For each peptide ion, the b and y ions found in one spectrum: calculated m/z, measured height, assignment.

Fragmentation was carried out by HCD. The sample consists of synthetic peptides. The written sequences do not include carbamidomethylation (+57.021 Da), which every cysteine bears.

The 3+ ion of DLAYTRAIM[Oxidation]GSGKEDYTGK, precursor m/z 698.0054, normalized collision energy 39
147.113	420 <y1+>
204.134	610 <y2+>
229.118	1000 <b2+>
300.155	220 <b3+>
305.182	510 <y3+>
468.245	350 <y4+>
492.735	30 <y9++>
583.272	220 <y5+>
712.315	140 <y6+>
720.367	80 <b6+>
791.405	110 <b7+>
815.399	50 <y15++>
840.410	50 <y7+>
896.930	60 <y16++>
897.431	140 <y8+>
904.489	90 <b8+>
932.449	120 <y17++>
984.463	60 <y9+>
1041.485	150 <y10+>

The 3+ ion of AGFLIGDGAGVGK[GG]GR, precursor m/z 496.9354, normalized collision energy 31
129.066	40 <b2+>
175.119	20 <y1+>
232.140	120 <y2+>
237.643	30 <y3++>
266.154	40 <y4++>
276.134	470 <b3+>
315.688	40 <y5++>
344.198	100 <y6++>
379.717	40 <y7++>
389.218	170 <b4+>
408.228	70 <y8++>
465.741	70 <y9++>
474.278	90 <y3+>
494.252	220 <y10++>
502.302	30 <b5+>
531.300	1000 <y4+>
550.794	330 <y11++>
607.336	80 <y12++>
630.368	170 <y5+>
680.870	10 <y13++>
687.390	620 <y6+>
731.372	30 <b8+>
758.427	100 <y7+>
815.448	170 <y8+>
859.431	20 <b10+>
930.475	70 <y9+>
987.497	370 <y10+>
1100.581	20 <y11+>

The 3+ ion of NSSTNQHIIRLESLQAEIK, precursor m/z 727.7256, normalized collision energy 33
147.113	882 <y1+>
202.082	618 <b2+>
260.197	1000 <y2+>
289.114	29 <b3+>
389.239	118 <y3+>
460.277	177 <y4+>
588.335	118 <y5+>
593.843	235 <y10++>
650.385	353 <y11++>
697.363	118 <b12++>
706.927	382 <y12++>
740.879	118 <b13++>
769.322	118 <b7+>
775.457	735 <y13++>
788.451	323 <y7+>
797.421	177 <b14++>
839.486	323 <y14++>
861.450	500 <b15++>
882.406	118 <b8+>
896.507	500 <y15++>
917.494	147 <y8+>
947.031	529 <y16++>
961.490	265 <b17++>
990.547	794 <y17++>
1030.578	147 <y9+>
1034.063	118 <y18++>

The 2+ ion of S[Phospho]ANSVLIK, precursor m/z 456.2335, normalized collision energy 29
147.113	620 <y1+>
239.043	20 <b2+>
260.197	310 <y2+>
337.216	30 <y6++>
353.086	20 <b3+>
373.281	280 <y3+>
472.349	190 <y4+>
559.381	1000 <y5+>
673.424	880 <y6+>
744.461	190 <y7+>

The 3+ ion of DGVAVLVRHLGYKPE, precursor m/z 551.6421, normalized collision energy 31
148.060	40 <y1+>
173.056	100 <b2+>
245.113	610 <y2+>
272.124	350 <b3+>
343.161	170 <b4+>
373.208	70 <y3+>
442.230	30 <b5+>
474.275	30 <b9++>
500.272	50 <y8++>
530.817	10 <b10++>
549.806	160 <y9++>
593.293	60 <y5+>
606.348	430 <y10++>
655.883	420 <y11++>
691.401	1000 <y12++>
706.377	30 <y6+>
740.935	40 <y13++>
810.483	20 <b8+>
843.436	20 <y7+>
947.542	20 <b9+>